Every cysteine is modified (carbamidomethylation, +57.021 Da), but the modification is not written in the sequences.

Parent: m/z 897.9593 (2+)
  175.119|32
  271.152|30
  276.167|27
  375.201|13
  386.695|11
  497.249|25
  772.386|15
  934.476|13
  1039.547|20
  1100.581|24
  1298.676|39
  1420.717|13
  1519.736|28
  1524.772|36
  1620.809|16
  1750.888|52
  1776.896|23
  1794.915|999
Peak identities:
175.119 y_1 +R
375.201 y_3 +AE
1100.581 y_10
1298.676 y_12 +PT
1524.772 y_14 +PE
271.152 b_3 +GGR
497.249 b_5 +PE
934.476 b_10
1420.717 b_14
1620.809 b_16 +AE
1794.915 prec
Candidates, best first:
1) GGRPEPTPAAPLFEAER (prob. 90%)
Formula: C79H123N23O25
Calculated mass: 1793.9060 Da
Error: -1.1 ppm
Explained intensity: 88%
Bond coverage: 6 of 16
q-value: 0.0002
Species: Streptomyces rimosus
Residues the ladder does not order: G1-R3, P4-E5, P6-T7, P8-A10, P11-E14, A15-E16

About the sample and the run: Taxonomy: Streptomyces rimosus subsp. rimosus. Recorded for this sample: material: cells. Proteins were proteolysed with trypsin. The peptides were measured on Q Exactive HF. Peaks come from MaxQuant's processed lists, in which most multiply charged fragments are given as 1+.